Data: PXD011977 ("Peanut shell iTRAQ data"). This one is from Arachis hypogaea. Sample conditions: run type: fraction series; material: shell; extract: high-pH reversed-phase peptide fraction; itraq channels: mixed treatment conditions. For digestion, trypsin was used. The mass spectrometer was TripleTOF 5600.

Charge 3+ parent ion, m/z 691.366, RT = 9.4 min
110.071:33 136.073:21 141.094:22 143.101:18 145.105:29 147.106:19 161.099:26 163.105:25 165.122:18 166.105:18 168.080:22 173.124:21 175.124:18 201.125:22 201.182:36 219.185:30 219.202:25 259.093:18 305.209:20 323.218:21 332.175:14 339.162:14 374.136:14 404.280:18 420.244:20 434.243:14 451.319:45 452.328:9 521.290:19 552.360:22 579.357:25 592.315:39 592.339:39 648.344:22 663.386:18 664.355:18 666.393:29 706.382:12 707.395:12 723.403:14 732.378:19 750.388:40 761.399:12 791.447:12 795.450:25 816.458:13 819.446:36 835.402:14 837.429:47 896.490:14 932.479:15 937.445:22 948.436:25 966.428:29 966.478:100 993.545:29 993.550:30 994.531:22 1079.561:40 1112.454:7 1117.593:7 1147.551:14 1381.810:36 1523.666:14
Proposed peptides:
  (+304.21)-SEAASSEIPTENTK(+304.21), almost certain, 99%
Bonds covered: 10 of 13
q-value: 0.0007
Peak annotations:
- y1, 451.319
- b2, 521.290
- y2, 552.360
- b3, 592.315
- b5-H2O, 732.378
- b5, 750.388
- y4, 795.450
- b6, 837.429
- y5, 896.490
- b7, 966.478
- y6, 993.550
- b8, 1079.561